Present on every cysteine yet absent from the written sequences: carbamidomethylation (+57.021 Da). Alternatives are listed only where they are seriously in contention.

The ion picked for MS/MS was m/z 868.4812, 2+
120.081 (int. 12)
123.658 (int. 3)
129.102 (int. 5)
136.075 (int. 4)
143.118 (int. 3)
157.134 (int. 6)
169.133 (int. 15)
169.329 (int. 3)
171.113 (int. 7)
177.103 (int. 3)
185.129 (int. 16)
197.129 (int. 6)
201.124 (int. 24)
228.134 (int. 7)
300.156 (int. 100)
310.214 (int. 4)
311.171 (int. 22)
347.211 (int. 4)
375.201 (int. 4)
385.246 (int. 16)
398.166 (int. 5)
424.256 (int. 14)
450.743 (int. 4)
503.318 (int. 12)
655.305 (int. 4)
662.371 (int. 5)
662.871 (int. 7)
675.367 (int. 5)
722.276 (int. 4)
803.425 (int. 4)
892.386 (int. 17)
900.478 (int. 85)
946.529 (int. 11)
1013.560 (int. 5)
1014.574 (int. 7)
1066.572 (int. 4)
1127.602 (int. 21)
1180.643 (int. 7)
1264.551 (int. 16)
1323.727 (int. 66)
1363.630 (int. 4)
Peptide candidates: {"LADIPVNLPQGDTGVVK": 0.99}
Modifications: none
Elemental formula: C77H130N20O25
Calculated monoisotopic mass: 1734.9516 Da
Matched intensity: 74%
Backbone bonds with an ion: 9 of 16
Organism: Solanum lycopersicum
Peak annotations: 300.156 [b3] | 900.478 [y9] | 1323.727 [y13] | 311.171 [internal PVN] | 1127.602 [y11] | 185.129 [b2] | 385.246 [y4-NH3] | 169.133 [internal PV-CO] | 424.256 [internal IPVN] | 503.318 [y5] | 662.871 [y13++ isotope] | 197.129 [internal PV] | 157.134 [a2] | 398.166 [internal PQGD] | 1013.560 [y10] | 675.367 [y7] | 662.371 [y13++] | 129.102 [y1-H2O] | 803.425 [y8] | 310.214 [internal IPV] | 450.743 [y9++]
Apparently also in the isolation window: GIGFVSADVGLDADNCK (2+), giving 171.113 [b2] | 228.134 [b3] | 375.201 [b4] | 722.276 [y6] | 892.386 [y8] | 1264.551 [y12]

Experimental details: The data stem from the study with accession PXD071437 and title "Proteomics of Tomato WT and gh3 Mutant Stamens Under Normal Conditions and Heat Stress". The sample analysed here came from Solanum lycopersicum. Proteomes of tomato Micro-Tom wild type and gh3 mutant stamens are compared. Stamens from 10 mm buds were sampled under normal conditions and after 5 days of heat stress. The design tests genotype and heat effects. Experimental condition: strain: Micro-Tom; material: stamens from 10 mm floral buds. For digestion, trypsin was used. MS/MS acquired on Q Exactive.